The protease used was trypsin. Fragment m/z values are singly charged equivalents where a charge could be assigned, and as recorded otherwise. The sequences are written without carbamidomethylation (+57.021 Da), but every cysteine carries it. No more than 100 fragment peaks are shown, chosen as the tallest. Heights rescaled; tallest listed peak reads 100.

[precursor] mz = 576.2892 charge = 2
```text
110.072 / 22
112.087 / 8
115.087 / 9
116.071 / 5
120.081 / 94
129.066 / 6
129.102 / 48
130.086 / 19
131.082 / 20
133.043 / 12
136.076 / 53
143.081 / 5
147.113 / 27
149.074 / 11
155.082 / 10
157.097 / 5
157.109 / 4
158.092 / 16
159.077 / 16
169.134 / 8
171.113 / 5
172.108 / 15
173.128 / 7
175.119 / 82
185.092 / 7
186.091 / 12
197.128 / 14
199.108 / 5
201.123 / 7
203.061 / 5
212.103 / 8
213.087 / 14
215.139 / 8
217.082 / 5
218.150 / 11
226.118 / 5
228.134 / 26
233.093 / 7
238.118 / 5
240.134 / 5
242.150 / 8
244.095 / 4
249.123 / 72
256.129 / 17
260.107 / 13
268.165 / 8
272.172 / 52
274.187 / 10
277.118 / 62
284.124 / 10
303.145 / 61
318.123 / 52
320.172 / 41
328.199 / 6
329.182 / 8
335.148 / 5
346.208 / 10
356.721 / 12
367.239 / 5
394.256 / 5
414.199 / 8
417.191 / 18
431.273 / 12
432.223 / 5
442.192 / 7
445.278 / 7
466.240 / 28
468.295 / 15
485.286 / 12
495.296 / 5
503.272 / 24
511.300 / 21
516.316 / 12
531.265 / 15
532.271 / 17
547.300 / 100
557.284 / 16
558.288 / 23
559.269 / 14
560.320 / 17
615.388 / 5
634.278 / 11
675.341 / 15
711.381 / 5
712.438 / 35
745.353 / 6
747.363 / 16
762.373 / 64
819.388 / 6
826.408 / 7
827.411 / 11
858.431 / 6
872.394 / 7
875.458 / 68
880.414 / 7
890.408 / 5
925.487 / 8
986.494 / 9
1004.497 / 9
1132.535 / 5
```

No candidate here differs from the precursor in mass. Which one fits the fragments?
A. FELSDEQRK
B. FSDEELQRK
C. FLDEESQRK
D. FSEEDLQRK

A, which is FELSDEQRK.

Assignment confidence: 99%
Fragment assignments: y_1 147.11; y_3 431.27; y_4 560.32; y_5 675.34; y_6 762.37; y_7 875.46; y_8 1004.50; b_2 277.12; y_1-H2O 129.10; y_1-NH3 130.09; y_6-NH3 745.35; y_7-NH3 858.43; y_8-H2O 986.49; a_2 249.12; immonium R-NH3 112.09; immonium F 120.08